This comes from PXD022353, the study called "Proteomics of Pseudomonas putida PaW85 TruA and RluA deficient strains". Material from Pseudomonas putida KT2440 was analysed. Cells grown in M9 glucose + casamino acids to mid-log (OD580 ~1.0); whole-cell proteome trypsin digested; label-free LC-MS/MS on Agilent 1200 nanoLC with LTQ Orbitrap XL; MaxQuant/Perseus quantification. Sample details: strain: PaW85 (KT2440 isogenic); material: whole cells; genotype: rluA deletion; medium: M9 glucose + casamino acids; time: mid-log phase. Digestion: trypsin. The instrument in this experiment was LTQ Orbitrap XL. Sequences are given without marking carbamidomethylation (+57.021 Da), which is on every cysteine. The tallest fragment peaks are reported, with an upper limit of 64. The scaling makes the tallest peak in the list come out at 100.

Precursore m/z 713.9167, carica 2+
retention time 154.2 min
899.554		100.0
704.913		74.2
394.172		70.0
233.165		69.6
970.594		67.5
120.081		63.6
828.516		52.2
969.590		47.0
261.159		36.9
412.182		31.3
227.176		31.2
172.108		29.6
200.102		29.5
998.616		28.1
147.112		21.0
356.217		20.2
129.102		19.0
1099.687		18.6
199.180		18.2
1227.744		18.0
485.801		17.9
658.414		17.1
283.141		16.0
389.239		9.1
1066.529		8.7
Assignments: y9 899.554, p-H2O++ 704.913, y8 828.516, b5-NH3 412.182, a2 172.108, b2 200.102, y10 998.616, y1 147.112, y1-H2O 129.102, y6 658.414, y3 389.239
Matches:
#1 QAGATVAGLGIVIEK	99%
Calculated mass: 1425.8191 Da
Mass error: -0.2 ppm
Bond coverage: 7 of 14
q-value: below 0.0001
From protein: Xanthine phosphoribosyltransferase (xpt, Q88CB6)
Taxon: Pseudomonas putida
Neutral mass: 1425.819 Da